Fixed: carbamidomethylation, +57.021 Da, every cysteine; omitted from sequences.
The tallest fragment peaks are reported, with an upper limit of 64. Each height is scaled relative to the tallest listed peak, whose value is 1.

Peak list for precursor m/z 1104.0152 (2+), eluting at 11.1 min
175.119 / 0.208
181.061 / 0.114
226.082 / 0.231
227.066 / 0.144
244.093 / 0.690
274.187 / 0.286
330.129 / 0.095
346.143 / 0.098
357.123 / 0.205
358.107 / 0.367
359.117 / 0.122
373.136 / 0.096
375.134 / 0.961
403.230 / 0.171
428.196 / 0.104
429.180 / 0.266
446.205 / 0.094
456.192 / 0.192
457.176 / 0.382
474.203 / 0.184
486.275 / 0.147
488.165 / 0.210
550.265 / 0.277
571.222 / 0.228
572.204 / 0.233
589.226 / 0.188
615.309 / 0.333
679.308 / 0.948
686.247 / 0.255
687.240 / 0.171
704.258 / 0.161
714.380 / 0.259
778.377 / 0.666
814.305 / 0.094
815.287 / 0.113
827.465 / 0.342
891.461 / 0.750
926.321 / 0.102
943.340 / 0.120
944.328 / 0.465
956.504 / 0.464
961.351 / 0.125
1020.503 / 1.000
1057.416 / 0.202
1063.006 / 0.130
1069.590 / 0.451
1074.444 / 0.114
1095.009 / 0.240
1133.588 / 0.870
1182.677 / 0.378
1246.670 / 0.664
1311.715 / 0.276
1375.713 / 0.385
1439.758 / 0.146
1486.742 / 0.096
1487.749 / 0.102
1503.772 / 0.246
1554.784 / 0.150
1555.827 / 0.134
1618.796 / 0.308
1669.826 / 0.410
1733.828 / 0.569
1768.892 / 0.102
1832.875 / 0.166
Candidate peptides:
1. QDMVDDQELLELVEM[Oxidation]EVR (prob. 99%)
Modified residues: oxidation on M15
Formula: C91H151N23O36S2
Error: +1.1 ppm
Cleavages seen: 16 of 17
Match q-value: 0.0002
From protein: Elongation factor Tu (tuf, P56003)
Species: Helicobacter pylori
Residues whose order the peaks leave open: Q1-D2
Ion assignments:
1020.503,y8
375.134,b3
679.308,y5
1133.588,y9
891.461,y7
244.093,b2
778.377,y6
1246.670,y10
1733.828,y14
944.328,b8-NH3
956.504,y8-CH4SO
1069.590,y9-CH4SO
1669.826,y14-CH4SO
1375.713,y11
457.176,b4-NH3
1182.677,y10-CH4SO
358.107,b3-NH3
827.465,y7-CH4SO
615.309,y5-CH4SO
1618.796,y13
274.187,y2
550.265,y4
1311.715,y11-CH4SO
714.380,y6-CH4SO
686.247,b6-H2O
1503.772,y12
1095.009,precursor-H2O++
572.204,b5-NH3
226.082,b2-H2O
571.222,b5-H2O
488.165,internal DDQE
175.119,y1
357.123,b3-H2O
1057.416,b9-NH3
456.192,b4-H2O
589.226,b5
474.203,b4
403.230,y3
704.258,b6
227.066,b2-NH3
961.351,b8
359.117,internal DDQ
943.340,b8-H2O
1074.444,b9
815.287,b7-NH3
1487.749,y12-NH3 M+1
1768.892,y15-CH4SO
346.143,internal DMV
1486.742,y12-NH3
373.136,internal DQE
330.129,internal VDD
446.205,a4
814.305,b7-H2O

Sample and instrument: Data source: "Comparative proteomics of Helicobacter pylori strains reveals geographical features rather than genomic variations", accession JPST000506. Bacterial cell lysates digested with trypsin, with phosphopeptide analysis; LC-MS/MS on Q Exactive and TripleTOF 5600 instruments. Recorded for this sample: organism: Helicobacter pylori. The proteins had been digested by trypsin.